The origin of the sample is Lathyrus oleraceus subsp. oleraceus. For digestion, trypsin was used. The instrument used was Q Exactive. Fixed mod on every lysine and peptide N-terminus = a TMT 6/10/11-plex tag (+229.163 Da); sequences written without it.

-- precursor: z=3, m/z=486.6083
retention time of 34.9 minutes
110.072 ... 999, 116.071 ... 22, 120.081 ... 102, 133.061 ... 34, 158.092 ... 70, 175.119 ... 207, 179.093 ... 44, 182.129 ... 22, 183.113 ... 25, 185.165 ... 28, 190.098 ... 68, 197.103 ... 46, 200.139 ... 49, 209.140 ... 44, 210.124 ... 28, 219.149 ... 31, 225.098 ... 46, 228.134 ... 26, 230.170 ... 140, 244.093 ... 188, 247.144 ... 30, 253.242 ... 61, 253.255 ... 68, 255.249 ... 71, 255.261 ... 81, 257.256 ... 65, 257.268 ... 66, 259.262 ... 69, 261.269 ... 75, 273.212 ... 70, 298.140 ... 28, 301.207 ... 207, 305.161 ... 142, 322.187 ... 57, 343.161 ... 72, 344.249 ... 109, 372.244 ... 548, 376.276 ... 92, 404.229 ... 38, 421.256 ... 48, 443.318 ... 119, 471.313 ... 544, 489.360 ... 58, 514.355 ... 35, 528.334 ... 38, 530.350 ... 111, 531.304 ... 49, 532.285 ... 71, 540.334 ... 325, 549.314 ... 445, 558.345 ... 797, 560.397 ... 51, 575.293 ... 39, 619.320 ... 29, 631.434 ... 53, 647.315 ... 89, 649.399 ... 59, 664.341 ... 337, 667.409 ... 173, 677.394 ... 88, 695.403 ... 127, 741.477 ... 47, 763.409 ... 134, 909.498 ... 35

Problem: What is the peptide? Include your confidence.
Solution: AAVSHVN(+0.98)QVFR
Conf.: 99%

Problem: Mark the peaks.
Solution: 175.119 y1, 322.187 y2, 421.256 y3, 549.314 y4, 664.341 y5, 763.409 y6, 301.207 b1, 372.244 b2, 471.313 b3, 558.345 b4, 695.403 b5, 909.498 b7, 158.092 y1-NH3, 305.161 y2-NH3, 404.229 y3-NH3, 531.304 y4-H2O, 532.285 y4-NH3, 647.315 y5-NH3, 540.334 b4-H2O, 677.394 b5-H2O, 273.212 a1, 344.249 a2, 443.318 a3, 530.350 a4, 667.409 a5, 197.103 int. SH-CO, 200.139 int. QV-CO, 219.149 int. VF-CO, 225.098 int. SH, 228.134 int. QV, 244.093 int. N(+0.98)Q, 247.144 int. VF, 343.161 int. VN(+0.98)Q, 110.072 imm H, 120.081 imm F, 230.170 tag ion

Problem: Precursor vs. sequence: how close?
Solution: Taking 486.6069 as the calculated m/z, the error equals +2.8 ppm.